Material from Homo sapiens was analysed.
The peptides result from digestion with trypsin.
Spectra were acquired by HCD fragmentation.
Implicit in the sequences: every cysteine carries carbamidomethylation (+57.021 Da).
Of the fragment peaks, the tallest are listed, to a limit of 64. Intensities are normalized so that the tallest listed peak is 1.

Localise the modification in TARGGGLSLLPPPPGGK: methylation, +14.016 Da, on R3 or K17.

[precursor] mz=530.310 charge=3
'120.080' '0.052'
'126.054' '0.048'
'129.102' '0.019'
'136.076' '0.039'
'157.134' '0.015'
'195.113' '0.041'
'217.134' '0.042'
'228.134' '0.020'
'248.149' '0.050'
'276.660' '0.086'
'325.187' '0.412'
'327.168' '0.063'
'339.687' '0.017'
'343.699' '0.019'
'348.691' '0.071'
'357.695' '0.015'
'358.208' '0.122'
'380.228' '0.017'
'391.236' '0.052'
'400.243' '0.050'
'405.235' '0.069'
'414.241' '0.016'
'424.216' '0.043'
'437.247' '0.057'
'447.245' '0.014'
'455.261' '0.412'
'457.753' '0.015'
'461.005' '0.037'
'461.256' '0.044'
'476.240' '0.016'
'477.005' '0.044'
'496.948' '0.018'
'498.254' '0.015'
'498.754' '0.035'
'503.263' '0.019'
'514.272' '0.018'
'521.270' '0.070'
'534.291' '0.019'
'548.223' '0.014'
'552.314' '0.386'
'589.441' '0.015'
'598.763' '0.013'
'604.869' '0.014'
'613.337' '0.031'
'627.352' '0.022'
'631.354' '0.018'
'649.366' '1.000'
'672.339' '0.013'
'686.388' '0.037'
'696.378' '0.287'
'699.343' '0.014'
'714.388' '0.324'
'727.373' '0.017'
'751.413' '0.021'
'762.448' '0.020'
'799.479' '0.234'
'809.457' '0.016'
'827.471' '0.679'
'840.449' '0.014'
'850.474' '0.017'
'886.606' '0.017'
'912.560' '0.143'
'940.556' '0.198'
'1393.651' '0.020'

TAR[+14.0157]GGGLSLLPPPPGGK, modified at R3. Checked against y7++ at 325.187, b8+ at 714.388 and b9+ at 827.471: R3 fits, no fit for K17.

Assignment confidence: high
Peak labels:
129.10	y1-H2O+
195.11	int PP
228.13	y5++
276.66	y6++
325.19	y7++
348.69	b8-H2O++
357.70	b8++
358.21	y4+
405.24	b9-H2O++
414.24	b9++
455.26	y5+
503.26	int PPPPGG
514.27	b6+
552.31	y6+
627.35	b7+
649.37	y7+
686.39	a8+
696.38	b8-H2O+
714.39	b8+
762.45	y8+
799.48	a9+
809.46	b9-H2O+
827.47	b9+
912.56	a10+
940.56	b10+